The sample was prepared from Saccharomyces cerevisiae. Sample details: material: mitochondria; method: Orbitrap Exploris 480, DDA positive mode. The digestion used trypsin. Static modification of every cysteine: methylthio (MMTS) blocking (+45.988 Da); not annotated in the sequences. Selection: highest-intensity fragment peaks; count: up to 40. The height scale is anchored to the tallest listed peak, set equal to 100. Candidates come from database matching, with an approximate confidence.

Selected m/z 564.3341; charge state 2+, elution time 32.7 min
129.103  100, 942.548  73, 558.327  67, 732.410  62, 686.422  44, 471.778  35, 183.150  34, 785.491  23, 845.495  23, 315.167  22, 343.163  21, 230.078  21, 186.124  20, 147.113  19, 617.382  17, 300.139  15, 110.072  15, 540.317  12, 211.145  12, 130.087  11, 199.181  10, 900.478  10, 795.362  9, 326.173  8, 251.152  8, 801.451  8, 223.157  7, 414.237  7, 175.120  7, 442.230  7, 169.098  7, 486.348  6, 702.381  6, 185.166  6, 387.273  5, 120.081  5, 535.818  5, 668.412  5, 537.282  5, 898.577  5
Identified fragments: 175.120: y1, 387.273: y3, 617.382: y5, 732.410: y6, 845.495: y7, 942.548: y8, 471.778: y8^2+, 186.124: b2, 169.098: b2-NH3, 326.173: int. PID
Putative peptide: GKPIDMVIVR
Chance of being right: 99%
Other contenders: -
Modifications: none
Elemental formula: C50H90N14O13S
Calculated mass: 1126.6533 Da
Precursor error: +0.4 ppm
Explained intensity: 33%
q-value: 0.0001
Protein: Homoisocitrate dehydrogenase, mitochondrial (LYS12, P40495)
Protein positions: 134-143
Protein's organism: Saccharomyces cerevisiae
Neutral mass: 1126.654 Da
Order not fixed by the main ion series: G1-K2, M6-V7, I8-V9